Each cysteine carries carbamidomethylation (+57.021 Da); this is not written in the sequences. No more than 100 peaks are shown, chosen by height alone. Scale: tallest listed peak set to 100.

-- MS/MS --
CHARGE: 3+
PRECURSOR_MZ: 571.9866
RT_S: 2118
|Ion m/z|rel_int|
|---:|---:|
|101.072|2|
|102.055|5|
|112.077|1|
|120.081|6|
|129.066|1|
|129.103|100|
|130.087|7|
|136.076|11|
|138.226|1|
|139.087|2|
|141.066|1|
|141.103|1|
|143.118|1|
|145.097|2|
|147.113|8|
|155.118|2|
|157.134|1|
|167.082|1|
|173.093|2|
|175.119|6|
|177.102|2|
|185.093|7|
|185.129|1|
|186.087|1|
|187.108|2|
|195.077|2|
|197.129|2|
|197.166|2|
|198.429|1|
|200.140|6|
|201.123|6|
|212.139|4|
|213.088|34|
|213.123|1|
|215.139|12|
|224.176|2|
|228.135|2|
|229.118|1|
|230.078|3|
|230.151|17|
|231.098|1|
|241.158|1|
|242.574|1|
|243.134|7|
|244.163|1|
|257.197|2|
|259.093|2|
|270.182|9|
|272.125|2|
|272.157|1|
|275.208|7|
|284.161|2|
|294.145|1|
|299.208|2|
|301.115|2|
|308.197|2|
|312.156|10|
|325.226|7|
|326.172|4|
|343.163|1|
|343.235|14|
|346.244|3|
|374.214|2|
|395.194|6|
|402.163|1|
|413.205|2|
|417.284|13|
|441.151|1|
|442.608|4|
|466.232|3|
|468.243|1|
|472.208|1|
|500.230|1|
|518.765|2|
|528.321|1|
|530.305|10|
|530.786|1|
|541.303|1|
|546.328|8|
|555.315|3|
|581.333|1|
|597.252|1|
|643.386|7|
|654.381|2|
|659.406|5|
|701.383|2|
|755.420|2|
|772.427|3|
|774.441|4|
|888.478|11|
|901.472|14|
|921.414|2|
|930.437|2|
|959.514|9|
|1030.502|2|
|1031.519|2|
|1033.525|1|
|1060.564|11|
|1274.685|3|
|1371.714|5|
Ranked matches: {"TKLPDVTANDLEAAKK": "firm, 99%"}
Mods: none; Formula: C74H128N20O26; Matched intensity: 54%; Cleavages seen: 13 of 15; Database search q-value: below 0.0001; Observed mass: 1712.938 Da; Order taken from the database: T1-K2, P4-D5
Peak annotations: immonium E = 102.06, y1-H2O = 129.10, y1-NH3 = 130.09, y1 = 147.11, b2-H2O = 212.14, b2-NH3 = 213.12, b2 = 230.15, y2-H2O = 257.20, internal EAA = 272.13, y2 = 275.21, internal AND = 301.12, internal PDV = 312.16, b3-H2O = 325.23, internal LPD = 326.17, internal NDL = 343.16, b3 = 343.24, y3 = 346.24, internal TAND = 402.16, internal PDVT = 413.21, y4 = 417.28, y5-H2O = 528.32, y10++ = 530.79, y5 = 546.33, b5 = 555.32, b6 = 654.38, y6 = 659.41, b7 = 755.42, y7 = 774.44, y8 = 888.48, y9 = 959.51, y10 = 1060.56, y13 = 1371.71

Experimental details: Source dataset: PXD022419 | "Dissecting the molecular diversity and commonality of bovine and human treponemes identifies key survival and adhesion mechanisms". Experimental condition: material: cell pellet. The protease used was trypsin. Data were collected on Q Exactive.